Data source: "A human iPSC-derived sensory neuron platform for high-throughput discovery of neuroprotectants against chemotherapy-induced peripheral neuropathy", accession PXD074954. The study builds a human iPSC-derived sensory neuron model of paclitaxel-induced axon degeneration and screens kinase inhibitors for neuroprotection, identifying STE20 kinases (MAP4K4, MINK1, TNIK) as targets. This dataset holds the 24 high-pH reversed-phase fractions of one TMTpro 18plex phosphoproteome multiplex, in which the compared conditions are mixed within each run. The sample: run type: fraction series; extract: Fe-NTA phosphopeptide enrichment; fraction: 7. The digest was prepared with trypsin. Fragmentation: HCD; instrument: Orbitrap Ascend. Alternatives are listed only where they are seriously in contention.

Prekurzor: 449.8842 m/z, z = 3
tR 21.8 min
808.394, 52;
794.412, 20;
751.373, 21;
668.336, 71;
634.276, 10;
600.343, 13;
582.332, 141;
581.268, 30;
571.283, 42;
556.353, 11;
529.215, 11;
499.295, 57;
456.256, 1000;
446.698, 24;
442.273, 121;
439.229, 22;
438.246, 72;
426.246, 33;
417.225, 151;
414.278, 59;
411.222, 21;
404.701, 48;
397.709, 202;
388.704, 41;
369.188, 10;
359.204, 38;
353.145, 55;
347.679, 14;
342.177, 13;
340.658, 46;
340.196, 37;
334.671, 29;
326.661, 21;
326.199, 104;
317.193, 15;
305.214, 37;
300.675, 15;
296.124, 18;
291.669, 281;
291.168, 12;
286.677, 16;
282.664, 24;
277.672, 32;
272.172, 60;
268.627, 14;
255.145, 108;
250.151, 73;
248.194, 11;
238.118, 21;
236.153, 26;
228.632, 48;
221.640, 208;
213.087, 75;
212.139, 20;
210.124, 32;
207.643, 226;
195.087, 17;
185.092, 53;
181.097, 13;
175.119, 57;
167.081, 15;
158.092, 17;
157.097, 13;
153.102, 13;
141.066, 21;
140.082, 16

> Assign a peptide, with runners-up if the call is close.
[TMTpro]-HGT[Phospho]PDPSPR
Probability: 99%

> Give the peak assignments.
157.097 -> PS-CO internal, 158.092 -> y1-NH3, 167.081 -> PS-H2O internal, 175.119 -> y1, 185.092 -> PS internal, 213.087 -> PD internal, 221.640 -> b1²⁺, 228.632 -> y4²⁺, 250.151 -> b2²⁺, 255.145 -> y2-NH3, 272.172 -> y2, 291.669 -> b3-H3PO4²⁺, 305.214 -> whole tag, 334.671 -> y6²⁺, 340.196 -> b4-H3PO4²⁺, 340.658 -> b3²⁺, 342.177 -> y3-NH3, 359.204 -> y3, 397.709 -> b5-H3PO4²⁺, 404.701 -> y8-H3PO4²⁺, 414.278 -> a1, 417.225 -> precursor-H3PO4³⁺, 438.246 -> y4-H2O, 439.229 -> y4-NH3, 442.273 -> b1, 446.698 -> b5²⁺, 456.256 -> y4, 499.295 -> b2, 571.283 -> y5, 582.332 -> b3-H3PO4, 668.336 -> y6, 751.373 -> y7-H3PO4, 794.412 -> b5-H3PO4, 808.394 -> y8-H3PO4

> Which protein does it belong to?
BUD13 homolog (BUD13, Q9BRD0), residues 133 to 141.

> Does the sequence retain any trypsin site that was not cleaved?
None.

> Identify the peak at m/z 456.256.
m/z 456.256 represents y4, namely the last 4 residues (PSPR), charge 1+.